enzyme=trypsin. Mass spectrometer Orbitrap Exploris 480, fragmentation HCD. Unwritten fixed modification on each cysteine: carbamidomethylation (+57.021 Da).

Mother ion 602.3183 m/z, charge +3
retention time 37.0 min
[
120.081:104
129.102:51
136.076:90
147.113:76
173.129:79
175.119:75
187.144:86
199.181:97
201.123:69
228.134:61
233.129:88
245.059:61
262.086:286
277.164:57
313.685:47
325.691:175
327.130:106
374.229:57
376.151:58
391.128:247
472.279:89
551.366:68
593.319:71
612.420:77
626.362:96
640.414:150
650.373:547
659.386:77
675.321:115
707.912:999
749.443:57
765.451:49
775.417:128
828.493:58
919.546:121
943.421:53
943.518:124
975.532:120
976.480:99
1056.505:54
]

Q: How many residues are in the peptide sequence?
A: Its length is 16 residues.

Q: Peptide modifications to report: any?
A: Yes, it has oxidation on M1.

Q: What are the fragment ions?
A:
175.119	y1
277.164	y4++
650.373	y5
325.691	y5++
749.443	y6
919.546	y8
659.386	y12++
707.912	y13++
472.279	y13+++
262.086	b2
391.128	b3
943.421	b9
1056.505	b10
245.059	b2-NH3
327.130	b3-CH4SO
173.129	internal SL-CO
201.123	internal SL

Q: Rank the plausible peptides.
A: M[+15.9949]NEPPTSLGLVPHQIR (prob. 99%)